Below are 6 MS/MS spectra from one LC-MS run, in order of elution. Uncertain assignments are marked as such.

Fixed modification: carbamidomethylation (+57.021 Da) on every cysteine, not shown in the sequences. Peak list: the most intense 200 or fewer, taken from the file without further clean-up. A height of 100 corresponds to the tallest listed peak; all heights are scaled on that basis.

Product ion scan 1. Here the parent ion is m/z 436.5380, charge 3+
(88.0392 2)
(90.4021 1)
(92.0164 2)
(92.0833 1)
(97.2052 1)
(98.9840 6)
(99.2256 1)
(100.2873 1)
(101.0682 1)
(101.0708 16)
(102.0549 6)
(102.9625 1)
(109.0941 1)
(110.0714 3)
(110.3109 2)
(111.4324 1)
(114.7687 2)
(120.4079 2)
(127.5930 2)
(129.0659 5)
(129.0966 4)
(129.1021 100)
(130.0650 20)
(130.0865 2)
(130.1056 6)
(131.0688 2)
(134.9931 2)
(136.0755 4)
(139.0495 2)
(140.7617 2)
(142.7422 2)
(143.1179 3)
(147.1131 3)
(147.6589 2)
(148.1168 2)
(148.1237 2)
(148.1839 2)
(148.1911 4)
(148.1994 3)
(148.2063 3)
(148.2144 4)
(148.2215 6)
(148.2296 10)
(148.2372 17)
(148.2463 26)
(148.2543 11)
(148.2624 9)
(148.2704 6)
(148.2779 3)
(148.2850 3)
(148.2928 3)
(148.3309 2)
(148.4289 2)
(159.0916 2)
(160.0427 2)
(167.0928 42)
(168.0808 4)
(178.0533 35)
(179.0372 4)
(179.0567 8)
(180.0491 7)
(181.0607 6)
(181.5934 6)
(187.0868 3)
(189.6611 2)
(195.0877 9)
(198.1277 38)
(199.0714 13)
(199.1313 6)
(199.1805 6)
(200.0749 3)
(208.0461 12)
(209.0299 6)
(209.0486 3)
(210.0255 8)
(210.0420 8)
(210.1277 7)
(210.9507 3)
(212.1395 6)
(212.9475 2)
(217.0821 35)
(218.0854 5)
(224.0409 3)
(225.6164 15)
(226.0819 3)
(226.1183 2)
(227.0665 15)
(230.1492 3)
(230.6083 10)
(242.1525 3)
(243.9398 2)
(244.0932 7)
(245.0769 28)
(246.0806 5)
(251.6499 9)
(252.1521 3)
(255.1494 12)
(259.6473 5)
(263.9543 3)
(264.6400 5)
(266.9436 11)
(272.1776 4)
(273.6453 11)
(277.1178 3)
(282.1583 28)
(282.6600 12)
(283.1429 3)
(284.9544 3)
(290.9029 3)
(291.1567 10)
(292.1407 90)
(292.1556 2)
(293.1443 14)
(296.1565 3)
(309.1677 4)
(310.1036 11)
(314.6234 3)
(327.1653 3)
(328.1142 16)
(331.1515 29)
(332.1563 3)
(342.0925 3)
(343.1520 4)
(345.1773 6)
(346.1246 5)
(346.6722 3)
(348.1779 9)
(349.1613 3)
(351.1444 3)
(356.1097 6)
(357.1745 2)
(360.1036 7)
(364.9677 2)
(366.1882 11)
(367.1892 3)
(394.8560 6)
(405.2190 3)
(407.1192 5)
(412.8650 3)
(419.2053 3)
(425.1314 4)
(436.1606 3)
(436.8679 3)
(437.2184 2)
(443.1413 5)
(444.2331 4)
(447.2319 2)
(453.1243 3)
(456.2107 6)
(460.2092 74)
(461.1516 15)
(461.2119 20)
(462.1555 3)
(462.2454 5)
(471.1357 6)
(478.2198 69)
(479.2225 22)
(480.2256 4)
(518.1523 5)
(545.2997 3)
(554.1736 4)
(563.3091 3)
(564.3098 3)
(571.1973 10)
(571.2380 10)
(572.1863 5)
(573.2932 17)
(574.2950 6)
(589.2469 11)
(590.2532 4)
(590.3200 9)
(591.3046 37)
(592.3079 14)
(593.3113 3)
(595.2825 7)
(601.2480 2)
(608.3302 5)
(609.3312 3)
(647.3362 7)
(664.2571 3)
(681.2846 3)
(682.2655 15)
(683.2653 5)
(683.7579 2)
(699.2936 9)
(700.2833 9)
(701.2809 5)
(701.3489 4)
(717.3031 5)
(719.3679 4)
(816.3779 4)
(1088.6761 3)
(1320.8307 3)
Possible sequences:
1. VGESSEQVSEEK, probability 85%
2. none of these, probability 15%
Elemental formula: C52H86N14O25 | Theoretical neutral mass: 1306.5889 Da | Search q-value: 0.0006
Explained peaks: imm. Q 101.0708, imm. E 102.0549, a2+ 129.1021, y1-NH3+ 130.0865, a2+ 13C 130.1056, y1+ 147.1131, y5++ 296.1565, SEE-H2O internal 328.1142, SEE internal 346.1246, b5+ 460.2092, b5+ 13C 461.2119, b6-H2O+ 571.2380, y5-H2O+ 573.2932, y5-H2O+ 13C 574.2950, b6+ 589.2469, b6+ 13C 590.2532, y5+ 591.3046, y5+ 13C 592.3079, y5+ 13C2 593.3113, b7-H2O+ 699.2936, b7-NH3+ 700.2833, b7-NH3+ 13C 701.2809, y6-H2O+ 701.3489, b7+ 717.3031, y6+ 719.3679, b8+ 816.3779

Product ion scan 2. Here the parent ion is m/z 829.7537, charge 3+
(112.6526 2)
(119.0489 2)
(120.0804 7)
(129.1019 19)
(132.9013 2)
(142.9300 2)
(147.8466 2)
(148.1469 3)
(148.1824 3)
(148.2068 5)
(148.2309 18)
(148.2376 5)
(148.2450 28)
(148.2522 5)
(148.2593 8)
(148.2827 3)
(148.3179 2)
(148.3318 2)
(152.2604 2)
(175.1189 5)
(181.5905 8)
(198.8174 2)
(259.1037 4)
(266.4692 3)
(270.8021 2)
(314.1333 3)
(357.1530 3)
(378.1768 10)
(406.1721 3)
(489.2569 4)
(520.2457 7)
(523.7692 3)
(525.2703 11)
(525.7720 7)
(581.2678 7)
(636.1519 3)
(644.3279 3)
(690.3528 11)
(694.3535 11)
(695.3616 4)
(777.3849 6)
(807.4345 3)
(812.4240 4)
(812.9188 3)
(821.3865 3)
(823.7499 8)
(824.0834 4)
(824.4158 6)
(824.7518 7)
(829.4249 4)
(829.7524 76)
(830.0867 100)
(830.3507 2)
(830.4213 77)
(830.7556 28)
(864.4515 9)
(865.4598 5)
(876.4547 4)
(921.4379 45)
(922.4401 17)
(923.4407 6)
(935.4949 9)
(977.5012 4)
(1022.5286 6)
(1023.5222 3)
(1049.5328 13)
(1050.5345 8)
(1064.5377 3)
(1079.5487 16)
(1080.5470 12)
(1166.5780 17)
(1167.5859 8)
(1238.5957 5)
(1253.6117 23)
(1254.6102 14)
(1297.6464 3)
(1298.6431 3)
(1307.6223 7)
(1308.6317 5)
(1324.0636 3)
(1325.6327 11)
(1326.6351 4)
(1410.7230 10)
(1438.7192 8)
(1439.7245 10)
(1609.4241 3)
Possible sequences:
1. [+42.0106]-TTSIRQFTSSSSIKGSSGLGGGSSR, probability 99%
Elemental formula: C101H171N33O40 | Theoretical neutral mass: 2486.2361 Da | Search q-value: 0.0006
Explained peaks: imm. F 120.0804, y1+ 175.1189, GGGS internal 259.1037, b3-H2O+ 314.1333, b8++ 489.2569, y6+ 520.2457, b9-H2O++ 523.7692, y12++ 525.2703, y12++ 13C 525.7720, y8+ 690.3528, y9+ 777.3849, b15++ 812.4240, b15++ 13C 812.9188, p-H2O+++ 823.7499, p-H2O+++ 13C 824.0834, p-H2O+++ 13C2 824.4158, p-H2O+++ 13C3 824.7518, p+++ 829.7524, p+++ 13C 830.0867, p+++ 13C2 830.4213, p+++ 13C3 830.7556, b7+ 876.4547, y11+ 921.4379, y11+ 13C 922.4401, y11+ 13C2 923.4407, b8+ 977.5012, y12+ 1049.5328, y12+ 13C 1050.5345, b9+ 1064.5377, b11+ 1238.5957, a12+ 1297.6464, a12+ 13C 1298.6431, b12-H2O+ 1307.6223, b12-H2O+ 13C 1308.6317, b12+ 1325.6327, b12+ 13C 1326.6351, a13+ 1410.7230, b13+ 1438.7192, b13+ 13C 1439.7245

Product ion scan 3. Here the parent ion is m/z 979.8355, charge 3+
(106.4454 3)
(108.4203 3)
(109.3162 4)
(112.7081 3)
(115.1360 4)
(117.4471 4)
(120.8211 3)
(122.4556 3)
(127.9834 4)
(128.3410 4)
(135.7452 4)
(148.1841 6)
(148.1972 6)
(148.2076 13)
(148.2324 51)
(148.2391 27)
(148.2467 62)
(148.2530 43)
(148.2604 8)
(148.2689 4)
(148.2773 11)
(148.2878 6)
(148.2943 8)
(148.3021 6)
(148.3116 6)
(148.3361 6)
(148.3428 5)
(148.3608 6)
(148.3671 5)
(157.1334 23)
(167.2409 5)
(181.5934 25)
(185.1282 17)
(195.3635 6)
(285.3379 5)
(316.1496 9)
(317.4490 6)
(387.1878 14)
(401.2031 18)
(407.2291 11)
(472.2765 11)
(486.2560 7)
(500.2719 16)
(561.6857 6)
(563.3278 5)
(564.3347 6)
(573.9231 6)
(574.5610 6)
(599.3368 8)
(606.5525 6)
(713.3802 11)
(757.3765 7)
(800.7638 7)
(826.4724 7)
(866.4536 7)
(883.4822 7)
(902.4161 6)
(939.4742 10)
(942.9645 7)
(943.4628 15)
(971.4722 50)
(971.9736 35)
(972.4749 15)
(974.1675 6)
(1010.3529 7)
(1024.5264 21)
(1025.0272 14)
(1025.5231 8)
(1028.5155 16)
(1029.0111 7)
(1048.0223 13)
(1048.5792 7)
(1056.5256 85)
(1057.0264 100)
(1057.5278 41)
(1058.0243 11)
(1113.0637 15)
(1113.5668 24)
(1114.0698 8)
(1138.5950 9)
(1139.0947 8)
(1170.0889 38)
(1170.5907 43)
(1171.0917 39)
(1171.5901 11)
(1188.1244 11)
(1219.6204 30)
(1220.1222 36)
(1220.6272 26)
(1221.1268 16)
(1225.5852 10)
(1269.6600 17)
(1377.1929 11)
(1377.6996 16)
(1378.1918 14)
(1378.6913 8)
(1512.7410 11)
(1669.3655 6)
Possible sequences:
1. AITDVVNIGIGGSDLGPYM[+15.9949]ATEALRPYK, probability 90%
Elemental formula: C130H209N33O42S | Theoretical neutral mass: 2936.4954 Da | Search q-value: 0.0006
Explained peaks: a2+ 157.1334, b2+ 185.1282, TDV internal 316.1496, b4+ 401.2031, y3+ 407.2291, a5+ 472.2765, b5+ 500.2719, y4+ 563.3278, b6+ 599.3368, b7+ 713.3802, b8+ 826.4724, b9-NH3+ 866.4536, b9+ 883.4822, y18-CH4SO++ 939.4742, y17++ 942.9645, y17++ 13C 943.4628, y18++ 971.4722, y18++ 13C 971.9736, y18++ 13C2 972.4749, p-NH3+++ 974.1675, y20-CH4SO++ 1024.5264, y20-CH4SO++ 13C 1025.0272, y20-CH4SO++ 13C2 1025.5231, y9+ 1048.5792, y20++ 1056.5256, y20++ 13C 1057.0264, y20++ 13C2 1057.5278, y20++ 13C3 1058.0243, y21++ 1113.0637, y21++ 13C 1113.5668, y21++ 13C2 1114.0698, y22++ 1170.0889, y22++ 13C 1170.5907, y22++ 13C2 1171.0917, y22++ 13C3 1171.5901, y23++ 1219.6204, y23++ 13C 1220.1222, y23++ 13C2 1220.6272, y23++ 13C3 1221.1268, y26++ 1377.1929, y26++ 13C 1377.6996, y26++ 13C2 1378.1918, y26++ 13C3 1378.6913, y13+ 1512.7410

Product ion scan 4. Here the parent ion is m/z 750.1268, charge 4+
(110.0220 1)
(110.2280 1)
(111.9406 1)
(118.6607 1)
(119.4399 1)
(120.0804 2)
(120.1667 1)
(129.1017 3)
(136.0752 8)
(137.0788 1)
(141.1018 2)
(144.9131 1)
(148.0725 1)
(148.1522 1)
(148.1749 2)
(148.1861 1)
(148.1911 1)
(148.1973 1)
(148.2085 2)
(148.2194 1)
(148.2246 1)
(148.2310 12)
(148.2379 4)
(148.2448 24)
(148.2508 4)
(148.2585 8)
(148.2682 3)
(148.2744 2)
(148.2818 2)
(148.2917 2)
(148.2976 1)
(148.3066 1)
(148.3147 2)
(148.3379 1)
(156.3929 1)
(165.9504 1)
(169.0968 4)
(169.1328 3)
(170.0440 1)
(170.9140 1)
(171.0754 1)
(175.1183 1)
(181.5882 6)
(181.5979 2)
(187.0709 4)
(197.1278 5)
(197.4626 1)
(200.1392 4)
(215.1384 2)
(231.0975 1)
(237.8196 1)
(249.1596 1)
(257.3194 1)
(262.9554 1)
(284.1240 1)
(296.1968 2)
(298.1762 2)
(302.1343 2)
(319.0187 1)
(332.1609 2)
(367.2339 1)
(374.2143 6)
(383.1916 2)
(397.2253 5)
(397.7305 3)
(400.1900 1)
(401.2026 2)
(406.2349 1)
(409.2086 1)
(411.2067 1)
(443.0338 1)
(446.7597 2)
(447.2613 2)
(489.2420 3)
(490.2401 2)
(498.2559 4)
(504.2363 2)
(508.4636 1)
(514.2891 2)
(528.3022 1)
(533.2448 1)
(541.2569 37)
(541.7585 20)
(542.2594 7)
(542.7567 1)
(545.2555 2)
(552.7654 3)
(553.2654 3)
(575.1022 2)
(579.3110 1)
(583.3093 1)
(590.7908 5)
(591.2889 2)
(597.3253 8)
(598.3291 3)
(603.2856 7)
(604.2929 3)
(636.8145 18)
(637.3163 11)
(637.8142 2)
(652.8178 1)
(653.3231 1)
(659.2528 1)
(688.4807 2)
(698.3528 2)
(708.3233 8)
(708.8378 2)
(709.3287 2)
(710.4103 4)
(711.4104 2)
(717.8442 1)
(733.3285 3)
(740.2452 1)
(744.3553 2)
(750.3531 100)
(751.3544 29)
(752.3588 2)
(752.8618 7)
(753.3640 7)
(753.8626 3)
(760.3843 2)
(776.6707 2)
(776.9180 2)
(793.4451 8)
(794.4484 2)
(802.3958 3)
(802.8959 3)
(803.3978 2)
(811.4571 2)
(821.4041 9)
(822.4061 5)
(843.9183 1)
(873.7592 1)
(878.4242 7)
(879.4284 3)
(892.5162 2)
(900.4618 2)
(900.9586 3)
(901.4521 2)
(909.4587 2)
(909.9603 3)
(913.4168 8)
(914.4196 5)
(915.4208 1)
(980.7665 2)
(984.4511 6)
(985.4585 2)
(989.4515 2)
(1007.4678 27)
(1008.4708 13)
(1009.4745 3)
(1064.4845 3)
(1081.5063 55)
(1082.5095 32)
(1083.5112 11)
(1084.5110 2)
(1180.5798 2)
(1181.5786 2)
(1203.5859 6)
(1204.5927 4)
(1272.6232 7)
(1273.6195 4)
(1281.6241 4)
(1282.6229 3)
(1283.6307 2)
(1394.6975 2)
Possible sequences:
1. KTAEDYLGEPVTEAVITVPAYFNDAQR, probability 99%
Elemental formula: C134H205N33O45 | Theoretical neutral mass: 2996.4767 Da | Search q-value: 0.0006
Explained peaks: imm. F 120.0804, imm. Y 136.0752, imm. Y 13C 137.0788, PA-CO internal 141.1018, PA internal 169.0968, PV-CO internal 169.1328, y1+ 175.1183, GE internal 187.0709, PV internal 197.1278, IT internal 215.1384, TE internal 231.0975, GEP internal 284.1240, PVT internal 298.1762, TAE internal 302.1343, PAY internal 332.1609, y3+ 374.2143, GEPV internal 383.1916, VTEA internal 401.2026, b7++ 411.2067, y4+ 489.2420, PVTEA internal 498.2559, b9++ 504.2363, y9++ 541.2569, y9++ 13C 541.7585, y9++ 13C2 542.2594, y9++ 13C3 542.7567, b5+ 545.2555, b10++ 552.7654, b10++ 13C 553.2654, y10++ 590.7908, y10++ 13C 591.2889, PVTEAV internal 597.3253, PVTEAV internal 13C 598.3291, y5+ 603.2856, y5+ 13C 604.2929, b12++ 652.8178, b12++ 13C 653.3231, b6+ 708.3233, b13-NH3++ 708.8378, b6+ 13C 709.3287, y6-NH3+ 733.3285, b14-NH3++ 744.3553, b14++ 752.8618, b14++ 13C 753.3640, b14++ 13C2 753.8626, b15++ 802.3958, b15++ 13C 802.8959, b15++ 13C2 803.3978, b7+ 821.4041, b7+ 13C 822.4061, b8+ 878.4242, b8+ 13C 879.4284, b17-H2O++ 900.4618, b17-NH3++ 900.9586, b17-NH3++ 13C 901.4521, b17++ 909.4587, b17++ 13C 909.9603, y7+ 913.4168, y7+ 13C 914.4196, y7+ 13C2 915.4208, y8+ 984.4511, y8+ 13C 985.4585, b9-H2O+ 989.4515, b9+ 1007.4678, b9+ 13C 1008.4708, b9+ 13C2 1009.4745, y9-NH3+ 1064.4845, y9+ 1081.5063, y9+ 13C 1082.5095, y9+ 13C2 1083.5112, y9+ 13C3 1084.5110, y10+ 1180.5798, y10+ 13C 1181.5786, b11+ 1203.5859, b11+ 13C 1204.5927, y11+ 1281.6241, y11+ 13C 1282.6229, y11+ 13C2 1283.6307, y12+ 1394.6975

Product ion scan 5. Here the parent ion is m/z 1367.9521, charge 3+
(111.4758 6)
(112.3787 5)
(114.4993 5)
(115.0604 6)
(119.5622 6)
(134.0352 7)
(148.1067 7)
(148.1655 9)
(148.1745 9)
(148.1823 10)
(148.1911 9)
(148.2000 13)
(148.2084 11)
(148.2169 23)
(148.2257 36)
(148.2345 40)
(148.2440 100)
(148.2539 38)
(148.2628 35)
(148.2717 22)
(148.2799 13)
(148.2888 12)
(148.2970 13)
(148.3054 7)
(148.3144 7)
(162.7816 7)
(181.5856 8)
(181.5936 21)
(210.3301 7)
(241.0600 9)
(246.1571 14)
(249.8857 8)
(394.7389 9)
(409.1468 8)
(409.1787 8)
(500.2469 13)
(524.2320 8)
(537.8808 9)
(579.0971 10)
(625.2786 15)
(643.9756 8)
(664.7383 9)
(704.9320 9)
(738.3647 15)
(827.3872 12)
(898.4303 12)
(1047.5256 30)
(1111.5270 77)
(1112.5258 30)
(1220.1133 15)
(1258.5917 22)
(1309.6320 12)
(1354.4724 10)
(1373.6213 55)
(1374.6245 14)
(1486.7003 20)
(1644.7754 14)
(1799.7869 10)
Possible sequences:
1. SLGQNPTEAELQDM[+15.9949]INEVDADGNGTIDFPEFLTMM[+15.9949]AR, probability 50%
2. SLGQNPTEAELQDM[+15.9949]INEVDADGNGTIDFPEFLTM[+15.9949]MAR, probability 40%
Explained peaks, assuming the first: y2+ 246.1571, b5+ 500.2469, y4+ 524.2320, y5+ 625.2786, y6+ 738.3647, b8+ 827.3872, b9+ 898.4303, y9-CH4SO+ 1047.5256, y9+ 1111.5270, y9+ 13C 1112.5258, y10+ 1258.5917, y11-CH4SO+ 1309.6320, y11+ 1373.6213, y11+ 13C 1374.6245, y12+ 1486.7003, y14+ 1644.7754

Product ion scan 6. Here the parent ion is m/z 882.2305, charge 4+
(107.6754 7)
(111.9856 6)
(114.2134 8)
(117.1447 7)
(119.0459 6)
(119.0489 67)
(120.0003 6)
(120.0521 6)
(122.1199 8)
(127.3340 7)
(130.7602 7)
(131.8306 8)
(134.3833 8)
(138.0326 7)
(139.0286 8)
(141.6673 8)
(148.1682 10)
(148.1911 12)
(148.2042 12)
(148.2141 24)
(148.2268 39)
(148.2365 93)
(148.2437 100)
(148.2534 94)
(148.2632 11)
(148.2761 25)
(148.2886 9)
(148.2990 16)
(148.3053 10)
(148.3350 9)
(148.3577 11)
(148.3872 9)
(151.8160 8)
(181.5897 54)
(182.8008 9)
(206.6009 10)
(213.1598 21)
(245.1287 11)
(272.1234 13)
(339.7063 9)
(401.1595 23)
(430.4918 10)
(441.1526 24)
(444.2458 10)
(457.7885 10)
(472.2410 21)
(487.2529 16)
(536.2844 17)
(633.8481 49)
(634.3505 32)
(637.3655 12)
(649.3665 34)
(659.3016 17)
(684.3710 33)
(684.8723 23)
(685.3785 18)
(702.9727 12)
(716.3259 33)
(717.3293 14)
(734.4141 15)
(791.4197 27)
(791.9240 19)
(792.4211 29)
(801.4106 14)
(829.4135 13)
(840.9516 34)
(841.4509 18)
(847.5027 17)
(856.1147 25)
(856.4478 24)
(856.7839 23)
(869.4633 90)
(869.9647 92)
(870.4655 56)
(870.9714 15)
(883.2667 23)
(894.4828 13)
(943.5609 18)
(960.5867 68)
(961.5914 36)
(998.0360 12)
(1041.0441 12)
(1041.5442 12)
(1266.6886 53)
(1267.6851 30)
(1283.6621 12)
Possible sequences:
1. LVVPNNPIIPFIEGDGIGVDVTPAM[+15.9949]IHVVDAAVK, probability 90%
Elemental formula: C161H261N39O47S | Theoretical neutral mass: 3524.8953 Da | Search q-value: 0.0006
Explained peaks: b2+ 213.1598, GVD internal 272.1234, PFIE internal 487.2529, PNNPI internal 536.2844, y12++ 633.8481, y12++ 13C 634.3505, b6+ 637.3655, PNNPII internal 649.3665, PFIEGD internal 659.3016, y13++ 684.3710, y13++ 13C 684.8723, y13++ 13C2 685.3785, b7+ 734.4141, y15++ 791.4197, y15++ 13C 791.9240, y15++ 13C2 792.4211, y16++ 840.9516, y16++ 13C 841.4509, b8+ 847.5027, y25+++ 856.1147, y25+++ 13C 856.4478, y25+++ 13C2 856.7839, y17++ 869.4633, y17++ 13C 869.9647, y17++ 13C2 870.4655, y17++ 13C3 870.9714, b9-NH3+ 943.5609, b9+ 960.5867, b9+ 13C 961.5914, y12+ 1266.6886, y12+ 13C 1267.6851, y25++ 1283.6621

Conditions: Proteins were proteolysed with trypsin. Acquisition instrument: Orbitrap Eclipse.